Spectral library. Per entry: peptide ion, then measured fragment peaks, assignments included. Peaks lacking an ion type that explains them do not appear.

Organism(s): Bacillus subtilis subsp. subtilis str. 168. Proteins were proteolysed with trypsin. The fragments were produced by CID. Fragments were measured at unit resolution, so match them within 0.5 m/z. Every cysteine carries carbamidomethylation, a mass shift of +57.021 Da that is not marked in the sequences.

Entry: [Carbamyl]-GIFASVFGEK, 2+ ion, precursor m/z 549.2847
333.27=281[y3 or a3] 361.16=451[b3] 432.24=478[b4] 442.77=175[y8^2] 480.32=320[y4]
499.38=113[y9^2] 501.22=68[b5-18] 519.25=179[b5] 540.36=586[p-18^2] 561.32=35[y5-18]
579.34=212[y5] 600.38=274[b6-18] 618.40=92[b6] 648.47=70[y6-18] 666.43=999[y6]
737.46=807[y7] 765.48=190[b7] 822.52=52[b8] 866.50=104[y8-18] 884.55=745[y8]
951.53=123[b9]
Confidence: 90%

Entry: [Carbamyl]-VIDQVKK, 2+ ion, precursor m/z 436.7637
143.00=87[b1] 147.13=60[y1] 256.14=70[b2] 275.17=63[y2] 365.77=347[y6^2]
371.13=66[b3] 428.14=999[p-18^2] 499.18=89[b4] 502.35=272[y4] 503.39=50[y4+i]
598.33=177[b5] 617.43=645[y5] 618.53=98[y5+i] 730.50=567[y6] 731.50=120[y6+i]
Confidence: 85%

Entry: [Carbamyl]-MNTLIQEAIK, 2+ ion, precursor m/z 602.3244
372.29=52[b3-18] 390.05=67[b3] 460.42=40[y4] 485.22=258[b4-18] 503.19=256[b4]
588.44=154[y5] 593.32=999[p-18^2] 701.44=499[y6] 814.56=122[y7] 915.61=45[y8]
1029.79=82[y9] 1057.62=102[b9]
Confidence: 90%